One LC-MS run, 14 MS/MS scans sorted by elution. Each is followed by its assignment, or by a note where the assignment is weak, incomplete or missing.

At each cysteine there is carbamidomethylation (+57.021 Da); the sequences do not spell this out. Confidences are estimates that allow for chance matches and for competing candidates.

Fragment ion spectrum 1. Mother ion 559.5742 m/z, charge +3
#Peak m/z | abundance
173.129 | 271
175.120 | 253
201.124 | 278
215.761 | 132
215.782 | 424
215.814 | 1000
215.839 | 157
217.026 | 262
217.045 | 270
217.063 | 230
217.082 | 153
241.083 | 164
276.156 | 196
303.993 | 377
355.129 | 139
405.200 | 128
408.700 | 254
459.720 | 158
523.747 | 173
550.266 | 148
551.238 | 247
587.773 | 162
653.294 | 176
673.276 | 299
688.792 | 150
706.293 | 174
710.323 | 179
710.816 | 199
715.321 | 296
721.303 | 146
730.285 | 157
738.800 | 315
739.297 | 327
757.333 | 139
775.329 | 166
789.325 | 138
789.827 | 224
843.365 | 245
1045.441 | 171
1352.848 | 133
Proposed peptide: VTMNGETTHGDEEEK - 99%
Elemental formula: C66H105N19O30S
Backbone bonds with an ion: 7 of 14
Taxon: Bos taurus
Order not shown by the fragments: N4-E6, T7-H9, G10-E12, E14-K15
Annotation:
a2 173.129
b2 201.124
y2 276.156
y3 405.200
y12²⁺ 673.276
y6 706.293
b7-H2O 715.321
y13-NH3²⁺ 730.285
y13²⁺ 738.800
y13²⁺+i 739.297
y14²⁺ 789.325
y14²⁺+i 789.827
y9 1045.441

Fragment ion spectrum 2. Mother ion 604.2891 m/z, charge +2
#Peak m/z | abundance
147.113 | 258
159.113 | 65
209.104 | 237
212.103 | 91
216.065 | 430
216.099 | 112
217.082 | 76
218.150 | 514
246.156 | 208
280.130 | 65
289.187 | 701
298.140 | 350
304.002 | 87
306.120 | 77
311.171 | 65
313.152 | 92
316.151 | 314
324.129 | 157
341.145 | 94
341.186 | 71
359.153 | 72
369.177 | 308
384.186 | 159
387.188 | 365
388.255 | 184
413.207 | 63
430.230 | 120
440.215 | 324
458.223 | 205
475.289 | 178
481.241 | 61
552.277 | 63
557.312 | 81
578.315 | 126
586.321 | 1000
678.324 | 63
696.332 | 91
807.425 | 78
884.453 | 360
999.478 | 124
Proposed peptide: HADPTEPVDAR - 90%
Elemental formula: C50H78N16O19
Backbone bonds with an ion: 4 of 10
Taxon: Bos taurus
Order not shown by the fragments: H1-A2, P4-E6, P7-D9, A10-R11
Annotation:
b2 209.104
y2 246.156
b3-H2O 306.120
b3 324.129
y5 557.312
y8 884.453
y9 999.478

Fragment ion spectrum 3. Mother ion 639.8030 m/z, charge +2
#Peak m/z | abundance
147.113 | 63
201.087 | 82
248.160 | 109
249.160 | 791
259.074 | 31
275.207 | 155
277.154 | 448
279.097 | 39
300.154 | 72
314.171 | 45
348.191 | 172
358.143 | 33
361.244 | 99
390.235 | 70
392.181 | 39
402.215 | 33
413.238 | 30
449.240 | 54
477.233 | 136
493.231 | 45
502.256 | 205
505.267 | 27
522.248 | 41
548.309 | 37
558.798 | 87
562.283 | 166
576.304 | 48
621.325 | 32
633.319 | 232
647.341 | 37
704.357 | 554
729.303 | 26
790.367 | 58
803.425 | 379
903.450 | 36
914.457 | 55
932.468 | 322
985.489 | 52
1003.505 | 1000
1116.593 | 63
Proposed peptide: EM[+15.9949]VLAQEESAR - 60%
Annotation:
b2-H2O 259.074
b3-H2O 358.143
y7 790.367
y8 903.450
y9-NH3 985.489
Likely co-fragmented peptide: YLAEVAAGDDKK, 2+, precursor 640.33. Ions: y1 147.113, y2 275.207, b2 277.154, b3 348.191, y3 390.235, b4 477.233, y5 562.283, b5 576.304, y6 633.319, b6 647.341, y7 704.357, y8 803.425, y9 932.468, y10 1003.505, y11 1116.593

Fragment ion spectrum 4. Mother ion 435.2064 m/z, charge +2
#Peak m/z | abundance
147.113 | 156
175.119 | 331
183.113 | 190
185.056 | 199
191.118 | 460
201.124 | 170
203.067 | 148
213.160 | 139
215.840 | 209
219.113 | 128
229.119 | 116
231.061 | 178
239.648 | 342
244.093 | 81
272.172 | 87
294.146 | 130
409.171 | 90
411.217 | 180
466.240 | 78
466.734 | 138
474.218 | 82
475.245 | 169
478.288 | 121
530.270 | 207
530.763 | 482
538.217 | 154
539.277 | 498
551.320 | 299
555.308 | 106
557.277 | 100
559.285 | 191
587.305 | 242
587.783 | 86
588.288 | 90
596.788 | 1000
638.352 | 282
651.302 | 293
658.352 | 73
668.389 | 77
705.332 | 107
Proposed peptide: AFLEDM[+15.9949]K - 99%
Elemental formula: C38H60N8O13S
Backbone bonds with an ion: 5 of 6
Taxon: Bos taurus
Order not shown by the fragments: A1-F2
Annotation:
y1 147.113
a2 191.118
b2 219.113
y2 294.146
y3 409.171
y4-CH4SO 474.218
y4 538.217
y5-CH4SO 587.305
y5 651.302

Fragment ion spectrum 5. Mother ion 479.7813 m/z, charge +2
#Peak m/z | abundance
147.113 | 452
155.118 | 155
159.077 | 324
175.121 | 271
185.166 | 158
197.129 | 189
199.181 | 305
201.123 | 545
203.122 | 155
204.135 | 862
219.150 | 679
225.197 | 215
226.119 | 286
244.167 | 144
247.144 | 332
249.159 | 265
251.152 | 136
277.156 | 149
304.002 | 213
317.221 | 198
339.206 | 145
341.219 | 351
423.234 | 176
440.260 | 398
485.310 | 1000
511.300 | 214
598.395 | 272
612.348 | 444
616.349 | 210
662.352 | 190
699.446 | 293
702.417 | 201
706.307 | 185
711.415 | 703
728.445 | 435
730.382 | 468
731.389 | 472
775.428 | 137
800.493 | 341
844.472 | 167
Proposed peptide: SATTLPQLK - 95%
Elemental formula: C42H75N11O14
Backbone bonds with an ion: 5 of 8
Taxon: Bos taurus
Order not shown by the fragments: S1-A2, P6-L8
Annotation:
y1 147.113
b2 159.077
internal-LPQ 339.206
y6-H2O²⁺ 341.219
y4 485.310
y5 598.395
y6 699.446
y7 800.493

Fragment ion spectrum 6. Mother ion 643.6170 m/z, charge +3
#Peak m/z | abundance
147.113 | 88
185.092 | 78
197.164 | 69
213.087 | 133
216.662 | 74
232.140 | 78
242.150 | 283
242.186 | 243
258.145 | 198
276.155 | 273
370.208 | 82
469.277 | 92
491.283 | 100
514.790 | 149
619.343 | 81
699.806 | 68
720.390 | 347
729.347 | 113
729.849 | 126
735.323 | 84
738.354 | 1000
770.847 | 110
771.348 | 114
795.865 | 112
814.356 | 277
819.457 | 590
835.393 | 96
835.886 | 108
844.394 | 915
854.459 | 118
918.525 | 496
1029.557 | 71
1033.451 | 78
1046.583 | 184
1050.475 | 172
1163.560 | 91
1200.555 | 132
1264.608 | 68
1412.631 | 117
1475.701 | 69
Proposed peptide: DSVSAAWNTYDTDRDGR - 90%
Elemental formula: C79H117N25O32
Backbone bonds with an ion: 5 of 16
Taxon: Bos taurus
Order not shown by the fragments: D1-V3, W7-D15, G16-R17
Annotation:
y2 232.140
y11²⁺ 699.806
y12²⁺ 735.323
y13²⁺ 770.847
y13²⁺+i 771.348
y14²⁺ 814.356
Likely co-fragmented peptide: GAIQVVTQGSSLK, 2+, precursor 644.37. Ions: y1 147.113, b3 242.150, b4 370.208, b5 469.277, y5 491.283, y6 619.343, y7 720.390, y8 819.457, y9 918.525, y10 1046.583

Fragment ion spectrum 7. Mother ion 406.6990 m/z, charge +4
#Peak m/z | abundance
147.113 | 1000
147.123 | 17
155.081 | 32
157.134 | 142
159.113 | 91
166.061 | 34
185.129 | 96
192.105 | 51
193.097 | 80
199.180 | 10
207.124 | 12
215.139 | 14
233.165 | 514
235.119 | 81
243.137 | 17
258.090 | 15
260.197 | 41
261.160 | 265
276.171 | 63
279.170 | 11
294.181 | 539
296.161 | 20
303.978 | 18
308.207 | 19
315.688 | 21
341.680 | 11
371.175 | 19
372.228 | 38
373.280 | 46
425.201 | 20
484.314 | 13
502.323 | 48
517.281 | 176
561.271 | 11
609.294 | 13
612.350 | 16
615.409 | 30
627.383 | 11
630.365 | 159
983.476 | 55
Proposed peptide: SVGYPHPEWTWHK - 90%
Elemental formula: C78H102N20O19
Backbone bonds with an ion: 3 of 12
Taxon: Bos taurus
Order not shown by the fragments: S1-Y4, P5-H6, P7-H12
Annotation:
y1 147.113
a2 159.113
b8-H2O²⁺ 425.201
y9²⁺ 609.294
y7 983.476

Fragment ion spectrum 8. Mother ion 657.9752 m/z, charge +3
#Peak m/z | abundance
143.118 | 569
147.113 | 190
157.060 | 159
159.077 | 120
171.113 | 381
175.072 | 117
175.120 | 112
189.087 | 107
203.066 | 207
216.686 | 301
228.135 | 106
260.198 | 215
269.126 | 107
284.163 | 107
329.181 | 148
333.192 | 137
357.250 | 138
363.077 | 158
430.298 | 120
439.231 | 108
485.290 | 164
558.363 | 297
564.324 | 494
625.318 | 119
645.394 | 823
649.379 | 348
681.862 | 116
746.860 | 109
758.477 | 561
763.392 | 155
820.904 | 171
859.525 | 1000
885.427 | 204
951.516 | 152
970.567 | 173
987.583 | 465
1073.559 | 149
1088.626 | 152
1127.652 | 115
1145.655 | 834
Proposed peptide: SDEDYLYREELAGFHK - 90%
Elemental formula: C88H126N22O30
Backbone bonds with an ion: 6 of 15
Taxon: Bos taurus
Order not shown by the fragments: S1-D2, Y7-H15
Annotation:
y1 147.113
a2 175.072
b2 203.066
y10²⁺ 625.318
y11²⁺ 681.862
y12²⁺ 763.392
y13²⁺ 820.904
y14²⁺ 885.427
Likely co-fragmented peptide: AVGTQTLSGAGLLK, 2+, precursor 658.38. Ions: b2 171.113, b3 228.135, y2 260.198, b4 329.181, y4 430.298, y6 558.363, y7 645.394, y8 758.477, y9 859.525, y10 987.583, y11 1088.626, y12 1145.655

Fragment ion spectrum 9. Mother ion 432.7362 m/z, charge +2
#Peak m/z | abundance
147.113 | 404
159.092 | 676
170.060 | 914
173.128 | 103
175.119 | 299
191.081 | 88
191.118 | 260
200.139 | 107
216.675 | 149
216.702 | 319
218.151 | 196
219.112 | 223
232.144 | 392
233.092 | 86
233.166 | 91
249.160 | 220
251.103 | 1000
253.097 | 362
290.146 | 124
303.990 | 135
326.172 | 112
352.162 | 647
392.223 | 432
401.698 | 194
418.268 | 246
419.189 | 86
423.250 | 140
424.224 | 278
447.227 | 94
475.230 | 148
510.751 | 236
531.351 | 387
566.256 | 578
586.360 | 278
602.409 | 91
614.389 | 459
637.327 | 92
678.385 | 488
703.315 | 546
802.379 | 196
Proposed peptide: WM[+15.9949]LSLAK - 99%
Elemental formula: C40H65N9O10S
Backbone bonds with an ion: 5 of 6
Taxon: Bos taurus
Order not shown by the fragments: S4-L5
Annotation:
y1 147.113
immonium W 159.092
y2-H2O 200.139
y2 218.151
y4 418.268
prec-NH3²⁺ 424.224
y5 531.351
y6-CH4SO 614.389
y6 678.385

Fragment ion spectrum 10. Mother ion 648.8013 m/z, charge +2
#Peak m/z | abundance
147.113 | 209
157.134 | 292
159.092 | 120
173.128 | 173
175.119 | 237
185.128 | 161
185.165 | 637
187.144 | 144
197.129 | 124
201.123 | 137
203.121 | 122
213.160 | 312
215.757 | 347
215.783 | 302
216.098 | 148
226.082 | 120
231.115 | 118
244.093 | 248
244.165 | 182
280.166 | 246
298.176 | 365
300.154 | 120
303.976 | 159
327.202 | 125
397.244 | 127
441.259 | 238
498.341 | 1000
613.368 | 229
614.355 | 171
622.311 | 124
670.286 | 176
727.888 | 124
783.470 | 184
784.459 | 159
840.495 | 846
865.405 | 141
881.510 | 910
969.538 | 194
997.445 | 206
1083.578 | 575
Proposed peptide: ALDPMVYMNDK - 90%
Elemental formula: C56H89N13O18S2
Backbone bonds with an ion: 4 of 10
Taxon: Bos taurus
Order not shown by the fragments: A1-L2, P4-V6, Y7-D10
Annotation:
y1 147.113
a2 157.134
b2 185.128
b3 300.154
y5 670.286
y8 997.445
Likely co-fragmented peptide: IVNEGGIDPLLR, 2+, precursor 648.37. Ions: y1 175.119, b2 213.160, b3 327.202, y4 498.341, y5 613.368, y7 783.470, y8 840.495, y9 969.538, y10 1083.578

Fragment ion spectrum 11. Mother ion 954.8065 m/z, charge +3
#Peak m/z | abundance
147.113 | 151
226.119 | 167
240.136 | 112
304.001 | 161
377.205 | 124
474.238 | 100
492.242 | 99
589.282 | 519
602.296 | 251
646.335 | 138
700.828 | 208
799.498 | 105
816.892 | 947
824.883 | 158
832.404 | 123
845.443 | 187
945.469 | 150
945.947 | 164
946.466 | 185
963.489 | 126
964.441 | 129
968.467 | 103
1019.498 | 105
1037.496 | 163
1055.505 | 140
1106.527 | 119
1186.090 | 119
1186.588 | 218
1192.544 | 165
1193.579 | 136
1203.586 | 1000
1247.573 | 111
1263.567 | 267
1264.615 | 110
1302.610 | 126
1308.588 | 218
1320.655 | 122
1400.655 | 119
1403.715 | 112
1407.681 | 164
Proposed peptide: ASVFSPPSSQDSGLVSLPSSSPIGNESTK - 90%
Elemental formula: C122H196N32O47
Backbone bonds with an ion: 8 of 28
Taxon: Bos taurus
Order not shown by the fragments: A1-S5, P6-G13, L14-V15, S16-L17, P22-T28
Annotation:
y1 147.113
b3-H2O 240.136
b5-H2O 474.238
b5 492.242
y12²⁺ 602.296
y8 845.443
y10 1019.498
y11 1106.527
y24²⁺ 1186.090
y24²⁺+i 1186.588
y12 1203.586
b13 1247.573
y14 1403.715

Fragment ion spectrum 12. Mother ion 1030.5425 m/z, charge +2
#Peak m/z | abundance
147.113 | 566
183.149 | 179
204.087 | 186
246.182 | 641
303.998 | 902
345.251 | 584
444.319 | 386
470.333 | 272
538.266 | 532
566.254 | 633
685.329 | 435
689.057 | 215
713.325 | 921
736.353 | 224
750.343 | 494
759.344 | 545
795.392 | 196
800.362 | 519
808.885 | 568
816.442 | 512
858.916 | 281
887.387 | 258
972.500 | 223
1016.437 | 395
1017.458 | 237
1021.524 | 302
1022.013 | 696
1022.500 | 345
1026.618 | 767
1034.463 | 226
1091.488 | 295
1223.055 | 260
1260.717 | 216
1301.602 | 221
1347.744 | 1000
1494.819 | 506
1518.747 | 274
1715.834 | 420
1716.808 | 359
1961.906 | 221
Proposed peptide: ALEDHFSSFGPISEVVVVK - 99%
Elemental formula: C95H146N22O29
Backbone bonds with an ion: 13 of 18
Taxon: Bos taurus
Order not shown by the fragments: A1-D4, P11-I12, S13-E14
Annotation:
y1 147.113
y2 246.182
y3 345.251
y4 444.319
a5 538.266
b5 566.254
a6 685.329
b6 713.325
b14-H2O²⁺ 750.343
b14²⁺ 759.344
b7 800.362
b15²⁺ 808.885
y15²⁺ 816.442
b8 887.387
b9-H2O 1016.437
prec-H2O²⁺ 1021.524
prec-NH3²⁺ 1022.013
y10 1026.618
b9 1034.463
b10 1091.488
y12 1260.717
b12 1301.602
y13 1347.744
y14 1494.819
b16 1715.834

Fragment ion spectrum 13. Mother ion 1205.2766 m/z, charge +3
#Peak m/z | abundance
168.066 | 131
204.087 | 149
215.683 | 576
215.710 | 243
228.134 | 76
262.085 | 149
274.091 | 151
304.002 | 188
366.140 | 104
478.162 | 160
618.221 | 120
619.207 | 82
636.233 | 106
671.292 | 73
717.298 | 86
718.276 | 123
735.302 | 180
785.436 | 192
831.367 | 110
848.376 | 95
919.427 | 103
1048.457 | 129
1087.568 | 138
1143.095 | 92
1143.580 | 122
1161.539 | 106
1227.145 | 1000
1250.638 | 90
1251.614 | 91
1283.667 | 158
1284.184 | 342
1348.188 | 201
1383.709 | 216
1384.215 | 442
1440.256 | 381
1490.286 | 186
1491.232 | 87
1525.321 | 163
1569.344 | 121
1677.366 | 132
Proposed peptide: NM[+15.9949]DTSAVLAEIPAGPGREPVQTLYSQSPALELDK - 90%
Elemental formula: C156H253N41O55S
Backbone bonds with an ion: 13 of 33
Taxon: Bos taurus
Order not shown by the fragments: N1-M2, D3-T4, P12-A13, G14-L23, S25-S27, P28-K34
Annotation:
internal-VQ 228.134
b2 262.085
b4 478.162
b6-H2O 618.221
b6-NH3 619.207
b6 636.233
b7-H2O 717.298
b7-NH3 718.276
b7 735.302
y7 785.436
b8-NH3 831.367
b8 848.376
b9 919.427
b10 1048.457
y10 1087.568
y21²⁺ 1143.095
b11 1161.539
y23²⁺ 1227.145
y11 1250.638
y24²⁺ 1283.667
y25²⁺ 1348.188
y26²⁺ 1383.709
y26²⁺+i 1384.215
y27²⁺ 1440.256
y29²⁺ 1525.321

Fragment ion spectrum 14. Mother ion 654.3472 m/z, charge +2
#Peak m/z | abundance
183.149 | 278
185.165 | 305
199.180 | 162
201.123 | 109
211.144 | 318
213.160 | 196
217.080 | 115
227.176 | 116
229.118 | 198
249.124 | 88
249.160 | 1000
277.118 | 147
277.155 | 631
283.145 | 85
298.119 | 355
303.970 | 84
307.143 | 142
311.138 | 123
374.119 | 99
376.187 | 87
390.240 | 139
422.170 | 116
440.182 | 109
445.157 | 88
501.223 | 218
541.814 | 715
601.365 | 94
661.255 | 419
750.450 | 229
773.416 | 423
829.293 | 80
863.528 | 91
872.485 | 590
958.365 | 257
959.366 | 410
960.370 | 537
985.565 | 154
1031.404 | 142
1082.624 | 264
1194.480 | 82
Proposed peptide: DEEAIFTTLIR - 90%
Elemental formula: C58H94N14O20
Backbone bonds with an ion: 3 of 10
Taxon: Bos taurus
Order not shown by the fragments: D1-E3, F6-R11
Annotation:
a2 217.080
b3 374.119
b4 445.157
y6 750.450
y7 863.528

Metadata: Organism(s): Bos taurus. Conditions of this sample: material: testes parenchyma. Peptides were generated by digestion with trypsin. Note that the data were acquired on Q Exactive with HCD fragmentation.